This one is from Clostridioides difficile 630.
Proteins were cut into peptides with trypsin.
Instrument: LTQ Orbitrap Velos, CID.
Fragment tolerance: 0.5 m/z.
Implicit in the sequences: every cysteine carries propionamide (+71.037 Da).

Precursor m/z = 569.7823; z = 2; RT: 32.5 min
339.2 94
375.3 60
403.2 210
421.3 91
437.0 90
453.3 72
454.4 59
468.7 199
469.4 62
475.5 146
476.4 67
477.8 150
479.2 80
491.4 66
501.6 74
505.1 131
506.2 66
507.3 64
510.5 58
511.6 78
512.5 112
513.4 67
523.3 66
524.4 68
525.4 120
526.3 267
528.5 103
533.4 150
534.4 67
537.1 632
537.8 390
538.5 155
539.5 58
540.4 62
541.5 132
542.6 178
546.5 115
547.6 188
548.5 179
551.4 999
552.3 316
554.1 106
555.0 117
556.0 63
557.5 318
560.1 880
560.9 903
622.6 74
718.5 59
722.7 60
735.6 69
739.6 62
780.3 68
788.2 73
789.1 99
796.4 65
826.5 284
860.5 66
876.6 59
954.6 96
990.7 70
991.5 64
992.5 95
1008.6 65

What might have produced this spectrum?
  SPQGM[+15.9949]FGSIAK (98%)

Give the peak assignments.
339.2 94 n/a
375.3 60 n/a
403.2 210 n/a
421.3 91 n/a
437.0 90 n/a
453.3 72 n/a
454.4 59 n/a
468.7 199 n/a
469.4 62 n/a
475.5 146 y5
476.4 67 n/a
477.8 150 y9(2+)
479.2 80 n/a
491.4 66 n/a
501.6 74 n/a
505.1 131 n/a
506.2 66 n/a
507.3 64 n/a
510.5 58 n/a
511.6 78 n/a
512.5 112 n/a
513.4 67 n/a
523.3 66 n/a
524.4 68 n/a
525.4 120 n/a
526.3 267 y10(2+)
528.5 103 n/a
533.4 150 n/a
534.4 67 n/a
537.1 632 n/a
537.8 390 n/a
538.5 155 n/a
539.5 58 n/a
540.4 62 n/a
541.5 132 n/a
542.6 178 n/a
546.5 115 n/a
547.6 188 n/a
548.5 179 n/a
551.4 999 n/a
552.3 316 n/a
554.1 106 n/a
555.0 117 n/a
556.0 63 n/a
557.5 318 n/a
560.1 880 n/a
560.9 903 precursor-H2O(2+)
622.6 74 n/a
718.5 59 n/a
722.7 60 n/a
735.6 69 n/a
739.6 62 n/a
780.3 68 a8
788.2 73 n/a
789.1 99 n/a
796.4 65 n/a
826.5 284 y8
860.5 66 n/a
876.6 59 n/a
954.6 96 y9
990.7 70 n/a
991.5 64 n/a
992.5 95 b10
1008.6 65 n/a

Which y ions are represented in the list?
y5, y8, y9 and y10.

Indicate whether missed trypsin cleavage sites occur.
Missed cleavages: none.